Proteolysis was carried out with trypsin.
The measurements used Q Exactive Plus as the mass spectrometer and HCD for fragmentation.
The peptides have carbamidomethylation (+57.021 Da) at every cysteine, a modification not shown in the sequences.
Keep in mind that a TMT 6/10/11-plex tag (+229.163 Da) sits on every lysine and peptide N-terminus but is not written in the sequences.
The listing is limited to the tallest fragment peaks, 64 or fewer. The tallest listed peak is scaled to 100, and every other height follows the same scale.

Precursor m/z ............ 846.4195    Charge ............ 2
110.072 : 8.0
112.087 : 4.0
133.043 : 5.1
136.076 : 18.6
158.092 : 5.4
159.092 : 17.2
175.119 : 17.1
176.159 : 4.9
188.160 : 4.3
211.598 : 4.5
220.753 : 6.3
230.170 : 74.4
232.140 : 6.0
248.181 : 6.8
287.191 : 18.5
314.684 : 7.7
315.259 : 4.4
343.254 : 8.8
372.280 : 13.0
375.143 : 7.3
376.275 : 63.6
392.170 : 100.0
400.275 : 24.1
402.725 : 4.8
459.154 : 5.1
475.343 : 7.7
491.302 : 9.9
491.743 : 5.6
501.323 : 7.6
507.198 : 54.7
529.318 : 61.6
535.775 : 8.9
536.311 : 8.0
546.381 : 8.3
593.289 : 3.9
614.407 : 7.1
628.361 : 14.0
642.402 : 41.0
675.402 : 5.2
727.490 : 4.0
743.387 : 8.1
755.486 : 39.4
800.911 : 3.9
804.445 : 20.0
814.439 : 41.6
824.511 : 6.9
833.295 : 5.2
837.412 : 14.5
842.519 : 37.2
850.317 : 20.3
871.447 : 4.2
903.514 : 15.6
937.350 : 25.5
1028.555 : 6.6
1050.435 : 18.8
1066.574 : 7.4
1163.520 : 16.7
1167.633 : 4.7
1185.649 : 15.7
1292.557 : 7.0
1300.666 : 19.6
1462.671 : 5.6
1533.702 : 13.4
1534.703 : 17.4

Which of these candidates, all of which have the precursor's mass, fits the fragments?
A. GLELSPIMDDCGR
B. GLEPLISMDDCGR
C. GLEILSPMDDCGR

Option C: GLEILSPMDDCGR. Number of matched b and y ions: 13 for A, 11 for B and 16 for C.

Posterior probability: 0.99
What each peak is: 112.087 [immonium R-NH3] | 133.043 [immonium C(cam)] | 158.092 [y1-NH3] | 175.119 [y1] | 230.170 [whole tag] | 232.140 [y2] | 287.191 [b1] | 372.280 [a2] | 375.143 [y3-NH3] | 392.170 [y3] | 400.275 [b2] | 459.154 [PMDD internal] | 501.323 [a3] | 507.198 [y4] | 529.318 [b3] | 614.407 [a4] | 642.402 [b4] | 727.490 [a5] | 755.486 [b5] | 824.511 [b6-H2O] | 833.295 [y7-NH3] | 837.412 [precursor-H2O²⁺] | 842.519 [b6] | 850.317 [y7] | 937.350 [y8] | 1050.435 [y9] | 1163.520 [y10] | 1167.633 [b9-H2O] | 1292.557 [y11] | 1300.666 [b10]